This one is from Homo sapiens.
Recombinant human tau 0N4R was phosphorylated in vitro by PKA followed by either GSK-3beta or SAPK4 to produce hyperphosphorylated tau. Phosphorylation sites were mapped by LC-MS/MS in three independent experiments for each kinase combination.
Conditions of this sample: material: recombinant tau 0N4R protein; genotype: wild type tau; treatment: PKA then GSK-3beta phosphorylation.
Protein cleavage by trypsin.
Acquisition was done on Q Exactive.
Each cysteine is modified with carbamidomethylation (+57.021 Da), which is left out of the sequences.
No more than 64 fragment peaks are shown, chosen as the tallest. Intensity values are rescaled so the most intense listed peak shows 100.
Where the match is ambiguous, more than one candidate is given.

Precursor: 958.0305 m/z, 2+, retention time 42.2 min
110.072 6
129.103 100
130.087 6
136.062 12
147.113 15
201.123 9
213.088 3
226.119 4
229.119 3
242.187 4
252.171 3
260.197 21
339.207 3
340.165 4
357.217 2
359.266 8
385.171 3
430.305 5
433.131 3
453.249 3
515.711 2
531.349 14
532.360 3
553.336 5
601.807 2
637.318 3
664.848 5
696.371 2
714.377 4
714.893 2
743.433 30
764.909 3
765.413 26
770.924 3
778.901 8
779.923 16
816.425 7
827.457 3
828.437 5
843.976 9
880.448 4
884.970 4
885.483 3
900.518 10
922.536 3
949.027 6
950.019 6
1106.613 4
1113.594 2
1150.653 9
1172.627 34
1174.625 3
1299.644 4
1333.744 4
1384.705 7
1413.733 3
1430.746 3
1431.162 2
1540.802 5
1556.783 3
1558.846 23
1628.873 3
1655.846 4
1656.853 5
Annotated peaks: {"y1-H2O": 129.103, "y1-NH3": 130.087, "y1": 147.113, "a2": 201.123, "internal PD": 213.088, "internal PQ": 226.119, "b2": 229.119, "y2-H2O": 242.187, "y2": 260.197, "b3-H2O": 339.207, "internal PQN": 340.165, "b3": 357.217, "y3": 359.266, "internal PDTA": 385.171, "y4": 430.305, "internal PQNL": 453.249, "y5": 531.349, "b6": 696.371, "y7": 743.433, "y14-H2O++": 770.924, "b14++": 778.901, "y14++": 779.923, "b15++": 828.437, "y15++": 843.976, "y8": 880.448, "b16++": 884.970, "y16++": 900.518, "b8": 922.536, "precursor-H2O++": 949.027, "y10": 1106.613, "b10": 1172.627, "y12": 1333.744, "b12": 1384.705, "b14": 1556.783, "y14": 1558.846, "b15": 1655.846, "b15 isotope": 1656.853}
Assignment: DIKPQNLLLDPDTAVLK and a sodium ion in place of a proton (+21.982 Da), position not fixed by the fragments
Est. probability: 0.90
From protein: Glycogen synthase kinase-3 beta (GSK3B, P49841); Location: 181-197; Protein's organism: Homo sapiens